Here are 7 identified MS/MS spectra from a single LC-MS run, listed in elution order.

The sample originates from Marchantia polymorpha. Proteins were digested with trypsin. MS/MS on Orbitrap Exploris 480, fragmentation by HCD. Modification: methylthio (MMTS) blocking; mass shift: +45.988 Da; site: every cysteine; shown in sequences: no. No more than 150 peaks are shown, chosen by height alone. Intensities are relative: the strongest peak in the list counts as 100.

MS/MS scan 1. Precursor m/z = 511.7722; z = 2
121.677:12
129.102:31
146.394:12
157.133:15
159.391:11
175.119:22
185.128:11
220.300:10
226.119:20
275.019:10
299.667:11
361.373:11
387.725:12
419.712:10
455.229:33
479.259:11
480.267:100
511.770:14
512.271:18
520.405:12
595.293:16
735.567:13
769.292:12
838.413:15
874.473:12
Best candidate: LADKDPAHR
Assignment confidence: 0.99
Lower-ranked matches: none
Bonds covered: 5 of 8
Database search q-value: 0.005
Neutral mass: 1021.530 Da
Fragment annotation:
| m/z | ion |
|---|---|
| 157.133 | a2 |
| 175.119 | y1 |
| 185.128 | b2 |
| 419.712 | y7++ |
| 455.229 | y8++ |
| 480.267 | y4 |
| 511.770 | parent++ |
| 512.271 | parent++ M+1 |
| 595.293 | y5 |
| 838.413 | y7 |

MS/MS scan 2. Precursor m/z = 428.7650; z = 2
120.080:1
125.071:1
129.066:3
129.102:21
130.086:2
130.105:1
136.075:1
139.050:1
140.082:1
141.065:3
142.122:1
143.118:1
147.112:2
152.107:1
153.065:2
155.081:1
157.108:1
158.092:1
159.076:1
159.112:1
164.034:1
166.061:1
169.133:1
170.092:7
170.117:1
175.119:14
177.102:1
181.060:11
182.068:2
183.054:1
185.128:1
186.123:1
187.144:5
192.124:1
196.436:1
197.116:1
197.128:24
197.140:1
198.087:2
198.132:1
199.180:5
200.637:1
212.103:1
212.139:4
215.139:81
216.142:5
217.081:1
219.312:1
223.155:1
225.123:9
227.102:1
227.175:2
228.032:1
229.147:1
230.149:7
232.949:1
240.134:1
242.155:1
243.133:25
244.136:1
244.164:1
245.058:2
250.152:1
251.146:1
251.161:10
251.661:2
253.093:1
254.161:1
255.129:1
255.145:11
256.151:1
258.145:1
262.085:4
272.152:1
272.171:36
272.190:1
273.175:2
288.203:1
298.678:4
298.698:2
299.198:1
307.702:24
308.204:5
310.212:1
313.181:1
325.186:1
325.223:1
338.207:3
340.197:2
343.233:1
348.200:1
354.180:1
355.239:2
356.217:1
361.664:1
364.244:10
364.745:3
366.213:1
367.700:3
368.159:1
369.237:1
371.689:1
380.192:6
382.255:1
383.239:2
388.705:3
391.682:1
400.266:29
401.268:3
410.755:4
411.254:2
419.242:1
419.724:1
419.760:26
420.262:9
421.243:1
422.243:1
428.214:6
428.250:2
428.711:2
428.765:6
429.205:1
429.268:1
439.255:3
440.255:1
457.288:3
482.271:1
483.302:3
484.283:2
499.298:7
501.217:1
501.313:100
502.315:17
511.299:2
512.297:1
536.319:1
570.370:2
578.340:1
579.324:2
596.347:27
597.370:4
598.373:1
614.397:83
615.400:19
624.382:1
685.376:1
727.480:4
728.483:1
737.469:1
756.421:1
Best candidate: ELLTKPR
Assignment confidence: 0.99
Lower-ranked matches: none
Bonds covered: 6 of 6
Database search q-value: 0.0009
Neutral mass: 855.515 Da
Fragment annotation:
| m/z | ion |
|---|---|
| 157.108 | y1-H2O |
| 158.092 | y1-NH3 |
| 175.119 | y1 |
| 199.180 | int. LL-CO |
| 212.139 | int. TK-H2O |
| 215.139 | a2 |
| 216.142 | a2 M+1 |
| 225.123 | b2-H2O |
| 227.175 | int. LL |
| 230.149 | int. TK |
| 242.155 | y4-H2O++ |
| 243.133 | b2 |
| 244.136 | b2 M+1 |
| 251.161 | y4++ |
| 251.661 | y4++ M+1 |
| 254.161 | y2-H2O |
| 255.145 | y2-NH3 |
| 256.151 | y2-NH3 M+1 |
| 272.171 | y2 |
| 273.175 | y2 M+1 |
| 298.698 | y5-H2O++ |
| 299.198 | y5-H2O++ M+1 |
| 307.702 | y5++ |
| 308.204 | y5++ M+1 |
| 325.223 | int. LTK-H2O |
| 338.207 | b3-H2O |
| 343.233 | int. LTK |
| 355.239 | y6-H2O++ |
| 356.217 | b3 |
| 364.244 | y6++ |
| 364.745 | y6++ M+1 |
| 382.255 | y3-H2O |
| 383.239 | y3-NH3 |
| 400.266 | y3 |
| 401.268 | y3 M+1 |
| 419.760 | parent-H2O++ |
| 420.262 | parent-H2O++ M+1 |
| 428.765 | parent++ |
| 429.268 | parent++ M+1 |
| 439.255 | b4-H2O |
| 440.255 | b4-H2O M+1 |
| 483.302 | y4-H2O |
| 484.283 | y4-NH3 |
| 501.313 | y4 |
| 502.315 | y4 M+1 |
| 597.370 | y5-NH3 |
| 598.373 | y5-NH3 M+1 |
| 614.397 | y5 |
| 615.400 | y5 M+1 |
| 727.480 | y6 |
| 728.483 | y6 M+1 |

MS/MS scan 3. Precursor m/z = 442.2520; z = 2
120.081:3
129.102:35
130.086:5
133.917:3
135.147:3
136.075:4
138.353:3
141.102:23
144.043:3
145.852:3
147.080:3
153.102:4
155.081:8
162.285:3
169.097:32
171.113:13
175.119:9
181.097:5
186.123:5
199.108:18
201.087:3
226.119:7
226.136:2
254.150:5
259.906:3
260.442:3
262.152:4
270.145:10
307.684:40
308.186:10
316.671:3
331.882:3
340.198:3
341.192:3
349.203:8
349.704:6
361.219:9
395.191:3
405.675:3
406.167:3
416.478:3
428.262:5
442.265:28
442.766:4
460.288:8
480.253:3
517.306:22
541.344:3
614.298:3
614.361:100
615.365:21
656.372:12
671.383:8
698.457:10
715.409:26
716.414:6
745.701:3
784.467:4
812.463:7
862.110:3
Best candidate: APTPGVVSR
Assignment confidence: 0.99
Lower-ranked matches: none
Bonds covered: 8 of 8
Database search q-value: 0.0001
Neutral mass: 882.489 Da
Fragment annotation:
| m/z | ion |
|---|---|
| 141.102 | a2 |
| 155.081 | int. PG |
| 169.097 | b2 |
| 171.113 | int. PT-CO |
| 175.119 | y1 |
| 181.097 | int. PT-H2O |
| 199.108 | int. PT |
| 254.150 | int. PGV |
| 262.152 | y2 |
| 270.145 | b3 |
| 307.684 | y6++ |
| 308.186 | y6++ M+1 |
| 349.203 | y7-H2O++ |
| 349.704 | y7-H2O++ M+1 |
| 361.219 | y3 |
| 460.288 | y4 |
| 517.306 | y5 |
| 614.361 | y6 |
| 615.365 | y6 M+1 |
| 715.409 | y7 |
| 716.414 | y7 M+1 |
| 812.463 | y8 |

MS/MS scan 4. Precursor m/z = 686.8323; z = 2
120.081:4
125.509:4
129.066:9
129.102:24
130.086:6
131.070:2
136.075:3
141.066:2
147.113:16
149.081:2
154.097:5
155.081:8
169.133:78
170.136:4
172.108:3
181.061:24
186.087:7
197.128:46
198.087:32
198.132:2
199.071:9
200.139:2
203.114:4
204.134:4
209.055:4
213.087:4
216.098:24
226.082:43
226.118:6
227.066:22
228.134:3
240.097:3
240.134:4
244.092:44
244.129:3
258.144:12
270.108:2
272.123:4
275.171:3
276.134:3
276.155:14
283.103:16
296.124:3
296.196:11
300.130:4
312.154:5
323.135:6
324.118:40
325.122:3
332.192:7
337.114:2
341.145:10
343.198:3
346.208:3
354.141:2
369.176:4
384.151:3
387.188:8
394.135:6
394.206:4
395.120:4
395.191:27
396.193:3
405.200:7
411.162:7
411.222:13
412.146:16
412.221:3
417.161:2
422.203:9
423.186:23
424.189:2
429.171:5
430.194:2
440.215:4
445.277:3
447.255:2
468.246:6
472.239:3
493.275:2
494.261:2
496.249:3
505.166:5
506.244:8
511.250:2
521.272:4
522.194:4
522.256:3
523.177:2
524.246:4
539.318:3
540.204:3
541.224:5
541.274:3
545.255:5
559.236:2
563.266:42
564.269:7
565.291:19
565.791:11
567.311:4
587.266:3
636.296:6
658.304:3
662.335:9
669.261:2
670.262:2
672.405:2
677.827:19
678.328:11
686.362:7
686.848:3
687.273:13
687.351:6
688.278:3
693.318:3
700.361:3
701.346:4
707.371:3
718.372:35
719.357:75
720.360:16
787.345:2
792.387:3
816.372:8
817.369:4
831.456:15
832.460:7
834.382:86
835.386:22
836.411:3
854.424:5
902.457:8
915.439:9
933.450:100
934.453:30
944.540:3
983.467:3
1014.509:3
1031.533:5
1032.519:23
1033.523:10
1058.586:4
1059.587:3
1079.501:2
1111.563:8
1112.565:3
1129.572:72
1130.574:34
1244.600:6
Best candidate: QDPVVDGVGTEEK
Assignment confidence: 0.99
Lower-ranked matches: none
Bonds covered: 12 of 12
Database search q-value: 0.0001
Neutral mass: 1371.650 Da
Fragment annotation:
| m/z | ion |
|---|---|
| 129.102 | y1-H2O |
| 130.086 | y1-NH3 |
| 147.113 | y1 |
| 169.133 | int. PV-CO |
| 170.136 | int. PV-CO M+1 |
| 197.128 | int. PV |
| 198.132 | int. PV M+1 |
| 213.087 | int. DP |
| 216.098 | a2 |
| 226.082 | b2-H2O |
| 227.066 | b2-NH3 |
| 244.092 | b2 |
| 258.144 | y2-H2O |
| 272.123 | int. VDG |
| 276.155 | y2 |
| 296.196 | int. PVV |
| 312.154 | int. DPV |
| 323.135 | b3-H2O |
| 324.118 | b3-NH3 |
| 325.122 | b3-NH3 M+1 |
| 341.145 | b3 |
| 387.188 | y3-H2O |
| 405.200 | y3 |
| 411.222 | int. DPVV |
| 412.221 | a4 |
| 417.161 | int. GTEE |
| 422.203 | b4-H2O |
| 423.186 | b4-NH3 |
| 424.189 | b4-NH3 M+1 |
| 440.215 | b4 |
| 468.246 | int. PVVDG |
| 506.244 | y4 |
| 521.272 | b5-H2O |
| 522.256 | b5-NH3 |
| 545.255 | y5-H2O |
| 563.266 | y5 |
| 564.269 | y5 M+1 |
| 565.291 | y11++ |
| 565.791 | y11++ M+1 |
| 567.311 | int. PVVDGV |
| 636.296 | b6-H2O |
| 662.335 | y6 |
| 677.827 | parent-H2O++ |
| 678.328 | parent-H2O++ M+1 |
| 693.318 | b7-H2O |
| 701.346 | y7-H2O |
| 719.357 | y7 |
| 720.360 | y7 M+1 |
| 792.387 | b8-H2O |
| 816.372 | y8-H2O |
| 817.369 | y8-H2O M+1 |
| 834.382 | y8 |
| 835.386 | y8 M+1 |
| 915.439 | y9-H2O |
| 933.450 | y9 |
| 934.453 | y9 M+1 |
| 1014.509 | y10-H2O |
| 1032.519 | y10 |
| 1033.523 | y10 M+1 |
| 1079.501 | b11-H2O |
| 1111.563 | y11-H2O |
| 1112.565 | y11-H2O M+1 |
| 1129.572 | y11 |
| 1130.574 | y11 M+1 |
| 1244.600 | y12 |

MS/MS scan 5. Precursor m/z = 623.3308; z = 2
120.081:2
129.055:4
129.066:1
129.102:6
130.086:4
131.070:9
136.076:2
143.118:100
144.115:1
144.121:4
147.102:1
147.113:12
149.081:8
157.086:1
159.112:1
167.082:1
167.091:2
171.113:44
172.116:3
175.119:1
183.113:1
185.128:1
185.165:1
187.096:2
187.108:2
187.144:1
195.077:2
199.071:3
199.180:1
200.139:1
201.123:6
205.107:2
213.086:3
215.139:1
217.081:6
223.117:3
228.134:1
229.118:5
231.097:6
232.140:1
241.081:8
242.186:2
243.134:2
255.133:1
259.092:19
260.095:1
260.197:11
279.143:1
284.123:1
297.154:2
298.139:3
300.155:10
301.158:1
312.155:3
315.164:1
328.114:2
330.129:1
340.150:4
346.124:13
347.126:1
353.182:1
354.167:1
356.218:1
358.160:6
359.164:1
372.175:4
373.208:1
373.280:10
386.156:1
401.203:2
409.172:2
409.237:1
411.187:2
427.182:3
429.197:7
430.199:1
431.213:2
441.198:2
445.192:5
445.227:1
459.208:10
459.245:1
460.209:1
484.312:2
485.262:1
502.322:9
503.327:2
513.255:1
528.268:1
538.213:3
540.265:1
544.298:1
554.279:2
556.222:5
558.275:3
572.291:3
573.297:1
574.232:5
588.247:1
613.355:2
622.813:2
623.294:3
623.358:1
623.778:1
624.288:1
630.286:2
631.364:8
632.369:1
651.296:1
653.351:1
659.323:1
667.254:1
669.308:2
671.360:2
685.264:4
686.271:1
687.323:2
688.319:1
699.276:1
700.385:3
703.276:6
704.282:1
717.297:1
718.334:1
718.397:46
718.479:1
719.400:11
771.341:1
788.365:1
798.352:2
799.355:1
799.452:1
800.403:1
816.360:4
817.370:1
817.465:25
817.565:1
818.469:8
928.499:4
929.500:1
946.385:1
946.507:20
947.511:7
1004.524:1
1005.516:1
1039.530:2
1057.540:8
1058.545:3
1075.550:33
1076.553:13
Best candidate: AVEEVSEELLK
Assignment confidence: 0.99
Lower-ranked matches: none
Bonds covered: 9 of 10
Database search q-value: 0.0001
Neutral mass: 1244.647 Da
Fragment annotation:
| m/z | ion |
|---|---|
| 129.102 | y1-H2O |
| 130.086 | y1-NH3 |
| 143.118 | a2 |
| 144.121 | a2 M+1 |
| 147.113 | y1 |
| 159.112 | int. VS-CO |
| 171.113 | b2 |
| 172.116 | b2 M+1 |
| 187.108 | int. VS |
| 199.071 | int. SE-H2O |
| 201.123 | int. VE-CO |
| 215.139 | int. EL-CO |
| 217.081 | int. SE |
| 229.118 | int. VE |
| 231.097 | int. EE-CO |
| 241.081 | int. EE-H2O |
| 242.186 | y2-H2O |
| 243.134 | int. EL |
| 259.092 | int. EE |
| 260.095 | int. EE M+1 |
| 260.197 | y2 |
| 300.155 | b3 |
| 301.158 | b3 M+1 |
| 328.114 | int. SEE-H2O |
| 340.150 | int. VEE-H2O |
| 346.124 | int. SEE |
| 347.126 | int. SEE M+1 |
| 354.167 | int. EEL-H2O |
| 356.218 | int. ELL |
| 358.160 | int. VEE |
| 359.164 | int. VEE M+1 |
| 372.175 | int. EEL |
| 373.280 | y3 |
| 401.203 | a4 |
| 409.237 | y7++ |
| 411.187 | b4-H2O |
| 429.197 | b4 |
| 430.199 | b4 M+1 |
| 445.192 | int. EEVS |
| 459.208 | int. SEEL |
| 460.209 | int. SEEL M+1 |
| 484.312 | y4-H2O |
| 485.262 | int. EELL |
| 502.322 | y4 |
| 503.327 | y4 M+1 |
| 528.268 | b5 |
| 613.355 | y5-H2O |
| 631.364 | y5 |
| 632.369 | y5 M+1 |
| 700.385 | y6-H2O |
| 718.397 | y6 |
| 719.400 | y6 M+1 |
| 799.452 | y7-H2O |
| 817.465 | y7 |
| 818.469 | y7 M+1 |
| 928.499 | y8-H2O |
| 929.500 | y8-H2O M+1 |
| 946.507 | y8 |
| 947.511 | y8 M+1 |
| 1057.540 | y9-H2O |
| 1058.545 | y9-H2O M+1 |
| 1075.550 | y9 |
| 1076.553 | y9 M+1 |

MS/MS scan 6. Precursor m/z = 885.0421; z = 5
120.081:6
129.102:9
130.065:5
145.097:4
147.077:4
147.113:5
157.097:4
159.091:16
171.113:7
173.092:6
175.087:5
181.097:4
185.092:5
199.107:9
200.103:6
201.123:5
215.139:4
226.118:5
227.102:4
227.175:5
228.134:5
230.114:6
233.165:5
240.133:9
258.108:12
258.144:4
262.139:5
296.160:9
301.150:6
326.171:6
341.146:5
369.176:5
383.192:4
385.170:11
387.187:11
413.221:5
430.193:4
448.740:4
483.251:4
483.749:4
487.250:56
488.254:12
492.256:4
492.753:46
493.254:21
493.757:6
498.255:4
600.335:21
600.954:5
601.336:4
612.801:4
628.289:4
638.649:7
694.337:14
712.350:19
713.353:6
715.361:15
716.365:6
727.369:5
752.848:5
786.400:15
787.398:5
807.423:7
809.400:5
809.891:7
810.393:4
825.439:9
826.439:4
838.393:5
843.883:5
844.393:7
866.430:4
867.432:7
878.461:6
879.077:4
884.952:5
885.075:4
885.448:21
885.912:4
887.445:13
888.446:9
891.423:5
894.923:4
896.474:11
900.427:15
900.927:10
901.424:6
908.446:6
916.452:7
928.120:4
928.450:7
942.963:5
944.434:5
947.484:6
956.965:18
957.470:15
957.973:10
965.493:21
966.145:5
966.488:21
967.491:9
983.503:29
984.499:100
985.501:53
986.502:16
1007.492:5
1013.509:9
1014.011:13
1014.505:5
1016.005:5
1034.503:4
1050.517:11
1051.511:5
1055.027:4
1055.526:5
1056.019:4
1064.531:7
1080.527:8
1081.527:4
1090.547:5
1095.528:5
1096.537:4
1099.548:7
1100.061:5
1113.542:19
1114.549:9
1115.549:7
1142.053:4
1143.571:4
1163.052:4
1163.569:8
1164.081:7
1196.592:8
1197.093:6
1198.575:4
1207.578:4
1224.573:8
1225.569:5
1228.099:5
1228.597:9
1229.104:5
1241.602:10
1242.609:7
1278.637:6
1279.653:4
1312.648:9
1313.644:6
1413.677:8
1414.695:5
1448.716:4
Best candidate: EKEPEVIASPPTPPEQHDEKDTVDILLTAQEPTADLPQDK
Assignment confidence: 0.99
Lower-ranked matches: none
Bonds covered: 19 of 39
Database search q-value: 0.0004
Neutral mass: 4420.174 Da
Fragment annotation:
| m/z | ion |
|---|---|
| 129.102 | y1-H2O |
| 145.097 | int. TA-CO |
| 147.113 | y1 |
| 171.113 | int. PT-CO |
| 173.092 | int. TA |
| 181.097 | int. PT-H2O |
| 185.092 | b3-H2O++ |
| 199.107 | int. PT |
| 200.103 | int. AQ |
| 201.123 | int. TV |
| 215.139 | int. LT |
| 226.118 | int. PQ |
| 227.102 | int. EP |
| 227.175 | int. IL |
| 230.114 | int. EQ-CO |
| 240.133 | b2-H2O |
| 258.108 | int. EQ |
| 258.144 | b2 |
| 262.139 | y2 |
| 296.160 | int. PPT |
| 301.150 | int. TAQ |
| 326.171 | int. PEV |
| 341.146 | int. PQD |
| 369.176 | b3-H2O |
| 383.192 | int. SPPT |
| 385.170 | int. PTAD |
| 387.187 | b3 |
| 413.221 | b7++ |
| 430.193 | int. TAQE |
| 448.740 | b8++ |
| 483.251 | b9-H2O++ |
| 483.749 | b9-H2O++ M+1 |
| 487.250 | y4 |
| 488.254 | y4 M+1 |
| 492.256 | b9++ |
| 492.753 | y9++ |
| 493.254 | y9++ M+1 |
| 493.757 | y9++ M+2 |
| 498.255 | int. PTADL |
| 600.335 | y5 |
| 601.336 | y5 M+1 |
| 694.337 | b6-H2O |
| 712.350 | b6 |
| 713.353 | b6 M+1 |
| 715.361 | y6 |
| 716.365 | y6 M+1 |
| 786.400 | y7 |
| 787.398 | y7 M+1 |
| 807.423 | b7-H2O |
| 825.439 | b7 |
| 826.439 | b7 M+1 |
| 878.461 | b8-H2O |
| 887.445 | y8 |
| 888.446 | y8 M+1 |
| 896.474 | b8 |
| 928.120 | b25+++ |
| 928.450 | b25+++ M+1 |
| 965.493 | b9-H2O |
| 966.488 | b9-H2O M+1 |
| 967.491 | b9-H2O M+2 |
| 983.503 | b9 |
| 984.499 | y9 |
| 985.501 | y9 M+1 |
| 986.502 | y9 M+2 |
| 1095.528 | y10-H2O |
| 1096.537 | y10-H2O M+1 |
| 1113.542 | y10 |
| 1114.549 | y10 M+1 |
| 1115.549 | y10 M+2 |
| 1224.573 | y11-NH3 |
| 1225.569 | y11-NH3 M+1 |
| 1241.602 | y11 |
| 1242.609 | y11 M+1 |
| 1312.648 | y12 |
| 1313.644 | y12 M+1 |
| 1413.677 | y13 |

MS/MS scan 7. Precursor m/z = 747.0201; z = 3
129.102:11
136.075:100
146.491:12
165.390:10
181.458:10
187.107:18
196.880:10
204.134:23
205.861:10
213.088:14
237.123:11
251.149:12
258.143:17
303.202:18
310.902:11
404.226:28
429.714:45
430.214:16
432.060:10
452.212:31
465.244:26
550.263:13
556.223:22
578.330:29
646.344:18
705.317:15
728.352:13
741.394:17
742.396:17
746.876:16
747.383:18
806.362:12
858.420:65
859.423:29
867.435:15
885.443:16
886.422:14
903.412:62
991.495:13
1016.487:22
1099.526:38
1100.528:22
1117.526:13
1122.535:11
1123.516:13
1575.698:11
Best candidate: DVIHLYSGMTYTPDLDDVGK
Assignment confidence: 0.99
Lower-ranked matches: none
Bonds covered: 10 of 19
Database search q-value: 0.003
Neutral mass: 2238.038 Da
Fragment annotation:
| m/z | ion |
|---|---|
| 129.102 | y1-H2O |
| 136.075 | imm(Y) |
| 187.107 | a2 |
| 204.134 | y2 |
| 213.088 | int. PD |
| 251.149 | int. IH |
| 303.202 | y3 |
| 429.714 | y8++ |
| 430.214 | y8++ M+1 |
| 465.244 | b4 |
| 550.263 | b10-H2O++ |
| 556.223 | int. PDLDD |
| 578.330 | b5 |
| 646.344 | y6 |
| 741.394 | b6 |
| 742.396 | b6 M+1 |
| 858.420 | y8 |
| 859.423 | y8 M+1 |
| 867.435 | b8-H2O |
| 885.443 | b8 |
| 1016.487 | b9 |
| 1099.526 | b10-H2O |
| 1100.528 | b10-H2O M+1 |
| 1117.526 | b10 |
| 1122.535 | y10 |